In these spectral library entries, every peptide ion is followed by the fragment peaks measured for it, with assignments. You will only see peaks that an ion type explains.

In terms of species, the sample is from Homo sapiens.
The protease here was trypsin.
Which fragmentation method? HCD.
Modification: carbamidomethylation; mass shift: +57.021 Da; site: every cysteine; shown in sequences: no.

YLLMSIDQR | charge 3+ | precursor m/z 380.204
136.077;20 <imm(Y)>
157.109;3 <y1-H2O+>
158.093;3 <y1-NH3+>
173.129;4 <int. SI-CO>
175.120;10 <y1+>
199.182;3 <int. LL-CO>
201.125;1 <int. SI>
217.138;2 <int. LM-CO>
227.177;3 <int. LL>
245.133;2 <int. LM>
249.161;23 <a2+>
277.156;28 <b2+>
285.169;7 <y2-H2O+>
286.152;16 <y2-NH3+>
303.179;100 <y2+>
390.241;11 <b3+>
400.196;1 <y3-H2O+>
401.183;3 <y3-NH3+>
418.207;25 <y3+>
531.291;3 <y4+>
618.324;5 <y5+>
Certainty: secure